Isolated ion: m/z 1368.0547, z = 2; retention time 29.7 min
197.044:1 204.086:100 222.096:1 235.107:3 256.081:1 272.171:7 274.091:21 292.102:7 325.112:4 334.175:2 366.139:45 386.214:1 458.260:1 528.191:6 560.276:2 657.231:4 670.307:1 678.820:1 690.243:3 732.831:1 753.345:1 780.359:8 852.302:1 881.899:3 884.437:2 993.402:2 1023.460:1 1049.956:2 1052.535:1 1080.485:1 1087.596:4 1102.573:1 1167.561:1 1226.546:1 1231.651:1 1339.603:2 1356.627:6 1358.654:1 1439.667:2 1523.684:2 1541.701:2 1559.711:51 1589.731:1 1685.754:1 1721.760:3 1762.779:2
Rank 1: YAVYWNSSNPR, glycosylated (about 1378 Da of glycan, composition uncertain)
Estimated confidence: 90%
Fragment matches:
204.09 ox HexNAc
235.11 b2+
272.17 y2+
334.18 b3+
366.14 ox HexHexNAc
386.21 y3+
528.19 ox Hex2HexNAc
560.28 y5+
678.82 Y0++
780.36 Y1++
881.90 Y2++
1023.46 y8+
1356.63 Y0+
1559.71 Y1+
1762.78 Y2+

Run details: Origin (species): Homo sapiens. The sample: strain: HEK293T; material: TRIM72-bound microvesicle fraction (size exclusion chromatography); genotype: overexpression of 2xStrep-tagged human TRIM72; time: 48 h after transfection; extract: streptactin affinity purification and size exclusion fraction, FASP digest. The enzyme used for digestion was trypsin. Note that the data were acquired on Q Exactive with HCD fragmentation.